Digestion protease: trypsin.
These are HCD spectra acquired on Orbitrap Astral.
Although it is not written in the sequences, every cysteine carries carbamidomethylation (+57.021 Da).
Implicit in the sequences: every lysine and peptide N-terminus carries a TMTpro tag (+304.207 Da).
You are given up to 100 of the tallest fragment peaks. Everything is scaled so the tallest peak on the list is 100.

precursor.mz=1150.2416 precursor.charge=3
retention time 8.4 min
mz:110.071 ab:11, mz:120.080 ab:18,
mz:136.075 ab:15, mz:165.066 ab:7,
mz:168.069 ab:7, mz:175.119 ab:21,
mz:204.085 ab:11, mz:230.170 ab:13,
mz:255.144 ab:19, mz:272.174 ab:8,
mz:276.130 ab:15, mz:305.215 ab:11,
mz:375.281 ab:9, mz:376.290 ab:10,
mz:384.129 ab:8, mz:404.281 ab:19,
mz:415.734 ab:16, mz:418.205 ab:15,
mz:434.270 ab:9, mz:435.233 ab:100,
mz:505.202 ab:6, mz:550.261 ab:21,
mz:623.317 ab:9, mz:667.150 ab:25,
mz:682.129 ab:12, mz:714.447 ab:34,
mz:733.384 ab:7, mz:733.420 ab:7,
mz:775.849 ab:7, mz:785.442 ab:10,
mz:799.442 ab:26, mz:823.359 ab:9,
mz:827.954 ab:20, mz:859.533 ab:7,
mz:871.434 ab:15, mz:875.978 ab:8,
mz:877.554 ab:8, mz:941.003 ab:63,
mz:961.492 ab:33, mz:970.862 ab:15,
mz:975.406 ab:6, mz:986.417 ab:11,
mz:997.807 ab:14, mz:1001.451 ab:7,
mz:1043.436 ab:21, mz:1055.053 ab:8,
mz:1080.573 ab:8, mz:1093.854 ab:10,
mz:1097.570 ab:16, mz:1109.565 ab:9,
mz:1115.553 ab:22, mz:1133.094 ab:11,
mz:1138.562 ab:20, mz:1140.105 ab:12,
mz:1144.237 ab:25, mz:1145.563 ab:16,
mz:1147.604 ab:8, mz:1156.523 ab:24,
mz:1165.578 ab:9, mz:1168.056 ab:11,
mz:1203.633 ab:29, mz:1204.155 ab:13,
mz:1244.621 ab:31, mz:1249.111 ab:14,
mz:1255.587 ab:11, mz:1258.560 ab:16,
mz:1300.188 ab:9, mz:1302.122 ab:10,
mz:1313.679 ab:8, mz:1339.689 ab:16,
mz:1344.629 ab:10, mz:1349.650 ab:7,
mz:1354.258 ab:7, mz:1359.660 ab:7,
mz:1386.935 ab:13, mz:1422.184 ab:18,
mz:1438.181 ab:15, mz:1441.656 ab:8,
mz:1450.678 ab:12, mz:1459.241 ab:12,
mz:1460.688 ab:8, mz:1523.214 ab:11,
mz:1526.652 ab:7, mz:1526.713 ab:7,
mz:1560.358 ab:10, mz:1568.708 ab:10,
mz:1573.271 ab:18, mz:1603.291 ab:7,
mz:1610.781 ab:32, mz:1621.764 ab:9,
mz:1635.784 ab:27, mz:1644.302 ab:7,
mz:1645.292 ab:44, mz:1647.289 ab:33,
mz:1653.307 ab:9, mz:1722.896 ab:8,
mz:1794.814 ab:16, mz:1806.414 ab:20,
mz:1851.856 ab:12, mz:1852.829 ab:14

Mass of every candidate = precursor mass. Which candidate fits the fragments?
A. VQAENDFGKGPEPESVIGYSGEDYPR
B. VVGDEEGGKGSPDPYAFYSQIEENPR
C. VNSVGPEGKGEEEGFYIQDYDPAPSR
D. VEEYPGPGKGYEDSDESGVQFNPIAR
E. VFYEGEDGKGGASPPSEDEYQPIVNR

Select A (VQAENDFGKGPEPESVIGYSGEDYPR).

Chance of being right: 99%
Peak annotations: 435.233 -> y3, 941.003 -> b12^2+, 961.492 -> b6, 1244.621 -> y20^2+, 1203.633 -> b17^2+, 799.442 -> b9^2+, 1144.237 -> precursor-H2O^3+, 1156.523 -> y10, 175.119 -> y1, 550.261 -> y4, 1043.436 -> y9, 827.954 -> b10^2+, 255.144 -> y2-NH3, 404.281 -> b1, 120.080 -> immonium F, 1097.570 -> b15^2+, 1794.814 -> y16, 418.205 -> y3-NH3, 136.075 -> immonium Y, 1851.856 -> y17, 1450.678 -> y24-NH3^2+, 305.215 -> cleaved tag, 1255.587 -> y11, 1523.214 -> y25^2+, 986.417 -> y8, 376.290 -> a1, 1302.122 -> y21^2+, 1568.708 -> y14, 1165.578 -> b8, 823.359 -> y7, 272.174 -> y2, 1313.679 -> b19^2+, 775.849 -> y14-H2O^2+